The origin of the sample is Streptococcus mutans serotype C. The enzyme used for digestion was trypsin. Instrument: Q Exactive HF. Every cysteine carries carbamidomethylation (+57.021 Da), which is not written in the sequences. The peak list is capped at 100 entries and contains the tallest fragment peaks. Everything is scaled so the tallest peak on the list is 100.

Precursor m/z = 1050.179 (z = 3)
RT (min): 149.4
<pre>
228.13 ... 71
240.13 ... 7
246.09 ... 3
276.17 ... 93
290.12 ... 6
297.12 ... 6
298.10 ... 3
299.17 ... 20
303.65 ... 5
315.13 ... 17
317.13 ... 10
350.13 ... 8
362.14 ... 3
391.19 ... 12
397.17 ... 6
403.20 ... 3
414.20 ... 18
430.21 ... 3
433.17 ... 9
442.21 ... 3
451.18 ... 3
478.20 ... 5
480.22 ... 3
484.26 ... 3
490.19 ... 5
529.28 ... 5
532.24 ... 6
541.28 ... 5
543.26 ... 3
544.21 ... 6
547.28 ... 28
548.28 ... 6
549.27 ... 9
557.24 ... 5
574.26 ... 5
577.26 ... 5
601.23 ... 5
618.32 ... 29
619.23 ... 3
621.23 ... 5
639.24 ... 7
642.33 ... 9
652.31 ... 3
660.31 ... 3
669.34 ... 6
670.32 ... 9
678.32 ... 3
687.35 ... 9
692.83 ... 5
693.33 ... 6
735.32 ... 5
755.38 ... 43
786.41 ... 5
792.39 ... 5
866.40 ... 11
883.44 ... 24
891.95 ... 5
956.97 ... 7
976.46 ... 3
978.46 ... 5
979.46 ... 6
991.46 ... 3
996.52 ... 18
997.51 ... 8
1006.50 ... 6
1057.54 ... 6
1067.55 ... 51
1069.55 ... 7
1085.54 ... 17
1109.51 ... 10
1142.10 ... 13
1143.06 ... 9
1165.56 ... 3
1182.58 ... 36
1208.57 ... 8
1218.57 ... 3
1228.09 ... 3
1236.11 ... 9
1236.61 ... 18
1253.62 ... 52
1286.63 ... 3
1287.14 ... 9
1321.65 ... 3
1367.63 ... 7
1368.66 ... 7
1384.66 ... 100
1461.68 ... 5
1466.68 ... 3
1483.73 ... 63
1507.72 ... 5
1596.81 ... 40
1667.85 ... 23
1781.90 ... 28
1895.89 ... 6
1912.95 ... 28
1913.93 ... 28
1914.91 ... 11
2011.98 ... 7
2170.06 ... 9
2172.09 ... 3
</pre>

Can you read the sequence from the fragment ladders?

The precursor has m/z 1050.179 and charge 3+, which gives a neutral mass of 3147.515 Da.

y ladder from the C-terminus, baseline water + proton = 19.018:
y2 276.17: +257.15 = possibly E + K, or R + T
y3 391.19: +115.02 = D
y 547.28: +156.09 = possibly R, or G + V
y 618.32: +71.04 = A
y 755.38: +137.06 = H
y 883.44: +128.06 = Q
y 996.52: +113.08 = L/I
y 1067.55: +71.03 = A
y 1182.58: +115.03 = D
y 1253.62: +71.04 = A
y 1384.66: +131.04 = M
y 1483.73: +99.07 = V
y 1596.81: +113.08 = L/I
y 1667.85: +71.04 = A
y 1781.90: +114.05 = N
y 1912.95: +131.05 = M
Going from the last y ion to the whole peptide (MH+): 1235.57 = an unread stretch

b series, N-terminal residue first, counted from a proton (1.007):
b2 228.13: +227.12 = possibly A + R, or L/I + N, or Q + V
b3 299.17: +71.04 = A
b4 414.20: +115.03 = D
b5 577.26: +163.06 = Y
b6 678.32: +101.06 = T
b 979.46: +301.14 = an unread stretch
b 1236.61: +257.15 = possibly E + K, or R + T
b 1367.63: +131.02 = M
b 1895.89: +528.26 = an unread stretch

These singly charged ions give only part of the sequence: [227.12 Da]ADYT[301.14 Da][257.15 Da]MNALVMADALQHA[156.09 Da]D[257.15 Da]. L stands for leucine or isoleucine, which have the same mass.

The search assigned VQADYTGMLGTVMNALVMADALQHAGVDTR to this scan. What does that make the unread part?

Gap 227.12 -> VQ (227.127)
Gap 301.14 -> GML (301.146)
Gap 257.15 -> GTV (257.138)
Gap 156.09 -> GV (156.090)
Gap 257.15 -> TR (257.149)
Total: 3147.515 Da calculated, 3147.515 Da from the precursor.

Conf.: 99%
Peak assignments:
b2: 228.13
int(MN): 246.09
y2: 276.17
int(TGM): 290.12
b3: 299.17
int(QAD): 315.13
int(MNA): 317.13
int(ADY): 350.13
y3: 391.19
b4-NH3: 397.17
int(TGML): 403.20
b4: 414.20
int(MNAL): 430.21
int(ADYT): 451.18
int(QADY): 478.20
y5-H2O: 529.28
y5: 547.28
a5: 549.27
b5: 577.26
y6: 618.32
b6: 678.32
y13²⁺: 692.83
y13²⁺ M+1: 693.33
b7: 735.32
y7: 755.38
y8-NH3: 866.40
y8: 883.44
y18²⁺: 956.97
b9: 979.46
y9: 996.52
y19-H2O²⁺: 997.51
y19²⁺: 1006.50
y10: 1067.55
y21²⁺: 1085.54
y22²⁺: 1142.10
y11-NH3: 1165.56
y11: 1182.58
b12-H2O: 1218.57
y24²⁺: 1236.11
b12: 1236.61
y12: 1253.62
y25²⁺: 1286.63
b13: 1367.63
y13: 1384.66
y14-NH3: 1466.68
y14: 1483.73
y15: 1596.81
y16: 1667.85
y17: 1781.90
b18: 1895.89
y18: 1912.95
y19: 2011.98
y21: 2170.06